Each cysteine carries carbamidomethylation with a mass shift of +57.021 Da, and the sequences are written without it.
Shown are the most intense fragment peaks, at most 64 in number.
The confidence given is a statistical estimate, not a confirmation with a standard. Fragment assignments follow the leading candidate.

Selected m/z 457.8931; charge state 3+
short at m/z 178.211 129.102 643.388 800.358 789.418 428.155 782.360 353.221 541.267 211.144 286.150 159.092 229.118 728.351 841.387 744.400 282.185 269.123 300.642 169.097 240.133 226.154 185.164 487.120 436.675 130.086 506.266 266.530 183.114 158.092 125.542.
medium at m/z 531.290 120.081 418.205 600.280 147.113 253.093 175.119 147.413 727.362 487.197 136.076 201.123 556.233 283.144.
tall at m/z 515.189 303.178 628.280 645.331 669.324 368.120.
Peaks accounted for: y1+ 175.119, y2+ 303.178, y3+ 418.205, y4+ 531.290, y5+ 645.331, y6+ 744.400, b2+ 253.093, b3+ 368.120, b4+ 515.189, b5+ 628.280, b7+ 841.387, y1-NH3+ 158.092, y2-NH3+ 286.150, a4+ 487.197, a5+ 600.280, int LD-CO 201.123, int LD 229.118, imm F 120.081
Match: DHDFIVNLDQR
Estimated probability: 99%
Modified residues: none
Mass error: -0.3 ppm
Intensity explained: 67%
Bonds covered: 9 of 10
Stretches of unproven order: D1-H2

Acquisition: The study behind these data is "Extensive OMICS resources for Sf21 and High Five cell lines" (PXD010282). Species in the dataset: Spodoptera frugiperda and Trichoplusia ni. Sample conditions: strain: High Five; material: cells; extract: tryptic peptides, high pH reversed-phase prefractionated; method: MaxQuant Andromeda peak list, HCD FTMS. Enzyme: trypsin. Processing: isotope clusters collapsed and converted to charge 1; other peaks left as measured.